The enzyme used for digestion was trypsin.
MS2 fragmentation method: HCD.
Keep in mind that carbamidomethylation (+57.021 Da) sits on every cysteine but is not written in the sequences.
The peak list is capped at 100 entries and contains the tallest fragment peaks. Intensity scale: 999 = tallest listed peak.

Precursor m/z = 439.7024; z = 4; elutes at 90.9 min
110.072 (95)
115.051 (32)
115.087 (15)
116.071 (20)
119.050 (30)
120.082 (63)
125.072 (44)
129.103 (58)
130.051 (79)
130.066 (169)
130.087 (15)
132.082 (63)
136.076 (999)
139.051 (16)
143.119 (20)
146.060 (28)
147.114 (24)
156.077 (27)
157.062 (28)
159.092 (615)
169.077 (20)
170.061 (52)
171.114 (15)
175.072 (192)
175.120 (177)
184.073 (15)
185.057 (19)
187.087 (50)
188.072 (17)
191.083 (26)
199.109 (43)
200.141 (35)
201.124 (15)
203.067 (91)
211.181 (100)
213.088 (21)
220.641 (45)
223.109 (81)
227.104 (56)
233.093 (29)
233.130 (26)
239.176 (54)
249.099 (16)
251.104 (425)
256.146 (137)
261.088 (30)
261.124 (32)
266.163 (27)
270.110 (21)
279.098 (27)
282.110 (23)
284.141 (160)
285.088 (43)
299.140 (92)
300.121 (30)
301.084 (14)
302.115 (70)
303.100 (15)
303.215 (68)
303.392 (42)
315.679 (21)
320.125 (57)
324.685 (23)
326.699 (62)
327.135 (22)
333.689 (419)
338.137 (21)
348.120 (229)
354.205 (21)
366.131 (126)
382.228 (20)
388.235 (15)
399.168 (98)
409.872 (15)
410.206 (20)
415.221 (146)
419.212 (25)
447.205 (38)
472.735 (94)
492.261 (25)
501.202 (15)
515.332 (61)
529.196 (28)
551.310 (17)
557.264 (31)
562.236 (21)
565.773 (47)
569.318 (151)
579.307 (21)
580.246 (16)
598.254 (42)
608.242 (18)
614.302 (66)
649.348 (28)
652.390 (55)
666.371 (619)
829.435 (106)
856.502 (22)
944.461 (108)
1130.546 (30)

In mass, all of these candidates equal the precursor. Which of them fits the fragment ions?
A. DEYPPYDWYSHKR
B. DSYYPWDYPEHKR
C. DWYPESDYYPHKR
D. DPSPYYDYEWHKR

Candidate B: DSYYPWDYPEHKR.

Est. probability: 99%
What each peak is: 175.120 [y1], 303.215 [y2], 220.641 [y3^2+], 569.318 [y4], 666.371 [y5], 333.689 [y5^2+], 829.435 [y6], 415.221 [y6^2+], 944.461 [y7], 472.735 [y7^2+], 1130.546 [y8], 565.773 [y8^2+], 614.302 [y9^2+], 409.872 [y9^3+], 203.067 [b2], 366.131 [b3], 529.196 [b4], 551.310 [y4-H2O], 649.348 [y5-NH3], 324.685 [y5-H2O^2+], 557.264 [y8-NH3^2+], 185.057 [b2-H2O], 348.120 [b3-H2O], 608.242 [b5-H2O], 175.072 [a2], 338.137 [a3], 501.202 [a4], 199.109 [int. PE-CO], 223.109 [int. SY-CO], 227.104 [int. PE], 233.093 [int. SY-H2O], 233.130 [int. YP-CO], 251.104 [int. SY], 256.146 [int. PW-CO], 261.124 [int. YP], 266.163 [int. HK], 279.098 [int. DY], 284.141 [int. PW], 299.140 [int. YY-CO], 302.115 [int. WD], 327.135 [int. YY], 399.168 [int. PWD], 447.205 [int. YPW], 492.261 [int. PEHK], 562.236 [int. YPWD], 110.072 [imm H], 136.076 [imm Y], 159.092 [imm W], 410.206 [y9^3+ isotope]